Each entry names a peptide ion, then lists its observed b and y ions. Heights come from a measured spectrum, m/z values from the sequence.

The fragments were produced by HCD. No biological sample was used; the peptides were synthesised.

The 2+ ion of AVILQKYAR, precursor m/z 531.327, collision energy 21
171.113,22 [b2]
175.119,9 [y1]
284.197,34 [b3]
389.732,26 [y6(2+)]
397.281,12 [b4]
409.219,19 [y3]
446.274,100 [y7(2+)]
495.808,9 [y8(2+)]
525.340,8 [b5]
537.314,26 [y4]
665.373,42 [y5]
778.457,45 [y6]
816.498,3 [b7]
887.535,8 [b8]
891.541,27 [y7]

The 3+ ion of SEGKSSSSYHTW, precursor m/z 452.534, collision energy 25
205.097,6 [y1]
217.082,27 [b2]
288.635,1 [b6(2+)]
306.145,12 [y2]
332.151,1 [b7(2+)]
347.153,4 [y5(2+)]
390.669,2 [y6(2+)]
443.204,6 [y3]
525.728,4 [b10(2+)]
541.749,3 [y9(2+)]
570.259,100 [y10(2+)]
576.262,9 [b6]
606.267,8 [y4]
634.781,20 [y11(2+)]
663.294,3 [b7]
693.299,13 [y5]
780.331,6 [y6]
867.363,5 [y7]
913.390,2 [b9]
954.395,16 [y8]

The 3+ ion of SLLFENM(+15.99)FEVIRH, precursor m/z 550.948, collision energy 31
156.077,54 [y1]
201.123,100 [b2]
262.669,2 [y4(2+)]
312.178,42 [y2]
314.207,18 [b3]
400.724,2 [y6(2+)]
425.262,28 [y3]
461.276,2 [b4]
474.242,6 [y7(2+)]
524.330,36 [y4]
531.263,31 [y8(2+)]
595.785,37 [y9(2+)]
653.373,36 [y5]
669.319,80 [y10(2+)]
704.361,2 [b6]
725.861,60 [y11(2+)]
782.403,1 [y12(2+)]
800.441,35 [y6]
851.397,2 [b7]
947.477,7 [y7]
1061.520,12 [y8]
1190.562,9 [y9]

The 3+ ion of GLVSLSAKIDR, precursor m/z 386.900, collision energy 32
171.113,25 [b2]
175.119,37 [y1]
266.166,7 [y4(2+)]
270.181,2 [b3]
290.146,7 [y2]
301.685,8 [y5(2+)]
345.201,47 [y6(2+)]
357.213,1 [b4]
401.743,25 [y7(2+)]
403.230,27 [y3]
445.259,56 [y8(2+)]
494.793,16 [y9(2+)]
531.325,28 [y4]
602.362,34 [y5]
689.394,100 [y6]
802.478,20 [y7]
889.510,19 [y8]

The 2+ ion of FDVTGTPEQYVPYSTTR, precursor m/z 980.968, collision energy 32
175.119,3 [y1]
263.103,19 [b2]
276.167,1 [y2]
362.171,6 [b3]
377.214,3 [y3]
463.219,5 [b4]
464.246,5 [y4]
520.240,3 [b5]
621.288,3 [b6]
627.310,3 [y5]
670.828,5 [y11(2+)]
724.362,86 [y6]
823.431,16 [y7]
986.494,17 [y8]
1114.553,15 [y9]
1243.595,6 [y10]
1340.648,100 [y11]
1441.696,5 [y12]
1498.717,14 [y13]
1599.765,5 [y14]

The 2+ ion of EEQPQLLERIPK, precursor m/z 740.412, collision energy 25
147.113,4 [y1]
244.166,77 [y2]
259.092,9 [b2]
357.250,5 [y3]
387.151,26 [b3]
513.351,20 [y4]
547.340,97 [y9(2+)]
562.291,9 [b9(2+)]
611.369,40 [y10(2+)]
612.262,1 [b5]
618.833,3 [b10(2+)]
642.393,20 [y5]
667.359,4 [b11(2+)]
675.891,17 [y11(2+)]
725.346,8 [b6]
755.477,29 [y6]
838.430,5 [b7]
868.561,17 [y7]
967.473,5 [b8]
996.620,7 [y8]
1093.673,100 [y9]
1123.574,7 [b9]
1221.731,3 [y10]
1236.658,51 [b10]

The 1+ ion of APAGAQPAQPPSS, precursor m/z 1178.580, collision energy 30
169.097,3 [b2]
240.134,3 [b3]
290.135,11 [y3]
297.156,29 [b4]
368.193,22 [b5]
387.187,100 [y4]
496.251,59 [b6]
593.304,12 [b7]
664.341,24 [b8]
683.336,35 [y7]
792.400,83 [b9]

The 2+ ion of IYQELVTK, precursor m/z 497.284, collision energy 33
147.113,27 [y1]
248.160,47 [y2]
277.155,15 [b2]
347.229,35 [y3]
405.213,4 [b3]
440.742,5 [y7(2+)]
460.313,33 [y4]
534.256,22 [b4]
589.356,39 [y5]
717.414,100 [y6]
880.477,86 [y7]

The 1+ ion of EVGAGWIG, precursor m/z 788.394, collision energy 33
189.123,35 [y2]
229.118,17 [b2]
286.140,48 [b3]
375.203,12 [y3]
414.198,46 [b5]
432.224,1 [y4]
560.283,3 [y6]
600.278,100 [b6]
713.362,33 [b7]

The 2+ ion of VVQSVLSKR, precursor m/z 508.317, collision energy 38
175.119,28 [y1]
199.144,22 [b2]
303.214,4 [y2]
327.203,4 [b3]
390.246,20 [y3]
458.782,4 [y8(2+)]
503.330,31 [y4]
602.398,24 [y5]
689.430,81 [y6]
817.489,100 [y7]
916.557,10 [y8]

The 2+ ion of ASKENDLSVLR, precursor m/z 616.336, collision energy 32
159.076,6 [b2]
175.119,24 [y1]
287.171,8 [b3]
288.203,8 [y2]
387.271,5 [y3]
416.214,17 [b4]
474.303,25 [y4]
529.280,4 [b10(2+)]
530.257,4 [b5]
537.301,77 [y9(2+)]
580.817,40 [y10(2+)]
587.388,45 [y5]
645.284,7 [b6]
702.414,24 [y6]
758.368,2 [b7]
816.457,73 [y7]
845.400,2 [b8]
944.468,2 [b9]
945.500,100 [y8]
1057.552,4 [b10]
1073.595,11 [y9]
1160.627,1 [y10]